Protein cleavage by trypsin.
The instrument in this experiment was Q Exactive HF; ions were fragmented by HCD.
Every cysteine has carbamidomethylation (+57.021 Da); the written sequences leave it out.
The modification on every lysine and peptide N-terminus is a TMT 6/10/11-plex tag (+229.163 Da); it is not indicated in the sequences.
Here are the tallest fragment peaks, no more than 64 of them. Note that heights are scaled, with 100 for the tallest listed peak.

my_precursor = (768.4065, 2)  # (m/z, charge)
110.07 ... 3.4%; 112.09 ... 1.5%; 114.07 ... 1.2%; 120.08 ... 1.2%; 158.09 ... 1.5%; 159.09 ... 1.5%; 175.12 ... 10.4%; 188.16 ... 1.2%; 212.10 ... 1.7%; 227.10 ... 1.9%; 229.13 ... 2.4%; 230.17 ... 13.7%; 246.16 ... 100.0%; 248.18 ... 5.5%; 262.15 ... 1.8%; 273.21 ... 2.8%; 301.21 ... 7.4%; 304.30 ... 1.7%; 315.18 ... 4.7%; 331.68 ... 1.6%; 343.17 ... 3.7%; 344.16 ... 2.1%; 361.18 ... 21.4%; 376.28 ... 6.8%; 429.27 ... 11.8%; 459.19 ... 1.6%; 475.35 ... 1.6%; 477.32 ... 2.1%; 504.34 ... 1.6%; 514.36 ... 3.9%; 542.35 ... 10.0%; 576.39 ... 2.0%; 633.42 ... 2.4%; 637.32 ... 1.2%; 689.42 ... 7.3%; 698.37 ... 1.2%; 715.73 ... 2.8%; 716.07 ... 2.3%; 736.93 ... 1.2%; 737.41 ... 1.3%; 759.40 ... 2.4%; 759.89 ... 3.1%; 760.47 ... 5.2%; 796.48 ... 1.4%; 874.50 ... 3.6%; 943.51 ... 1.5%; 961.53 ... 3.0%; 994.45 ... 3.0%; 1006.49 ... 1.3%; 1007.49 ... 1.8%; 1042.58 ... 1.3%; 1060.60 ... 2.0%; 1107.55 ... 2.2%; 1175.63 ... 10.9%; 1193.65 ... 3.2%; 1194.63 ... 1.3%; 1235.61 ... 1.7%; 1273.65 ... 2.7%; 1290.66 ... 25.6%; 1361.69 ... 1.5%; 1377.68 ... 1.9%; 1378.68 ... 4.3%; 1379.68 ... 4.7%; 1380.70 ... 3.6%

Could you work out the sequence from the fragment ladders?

Taking the precursor at m/z 768.4065 with its charge of 2+, we get a neutral mass of 1534.798 Da.

y series from the C-terminal end, starting value H2O + H+ (19.018):
y1 175.12: +156.10 = R
y2 246.16: +71.04 = A
y3 361.18: +115.02 = a gap consistent with D
y? 994.45: +633.27 = a stretch of undetermined residues
y? 1107.55: +113.10 = L/I
y? 1235.61: +128.06 = Q
Taking the last y ion from MH+ leaves 300.20 = A with the terminal +229.16

b series, read from the N-terminus, starting from a proton (1.007):
b1 301.21: +300.20 = A with the terminal +229.16
b2 429.27: +128.06 = Q
b3 542.35: +113.08 = L/I
b4 689.42: +147.07 = F
b6 874.50: +185.08 = perhaps A + N, or G + Q (order unknown)
b7 961.53: +87.03 = S
b8 1060.60: +99.07 = V
b9 1175.63: +115.03 = D
b10 1290.66: +115.03 = a gap consistent with D
b11 1361.69: +71.03 = A
Gap between the last b ion and the whole peptide (MH+, less water): 156.11 = R

Partial sequence: AQLF{185.08}SVD{115.03}AR. Mass does not tell L from I, so L stands for either.

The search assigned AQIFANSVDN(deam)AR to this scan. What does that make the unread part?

185.08 = AN (calculated 185.080)
115.03 = N(deam) (calculated 115.027)
Total: 1534.794 Da calculated, 1534.798 Da from the precursor.

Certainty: 99%
Annotated peaks: 175.12 is y1 | 246.16 is y2 | 361.18 is y3 | 994.45 is y9 | 1107.55 is y10 | 1235.61 is y11 | 301.21 is b1 | 429.27 is b2 | 542.35 is b3 | 689.42 is b4 | 874.50 is b6 | 961.53 is b7 | 1060.60 is b8 | 1175.63 is b9 | 1290.66 is b10 | 1361.69 is b11 | 158.09 is y1-17 | 229.13 is y2-17 | 343.17 is y3-18 | 344.16 is y3-17 | 459.19 is y4-17 | 1042.58 is b8-18 | 273.21 is a1 | 514.36 is a3 | 759.40 is parent-18^2 | 759.89 is parent-17^2 | 112.09 is imm. R-17 | 120.08 is imm. F | 230.17 is intact tag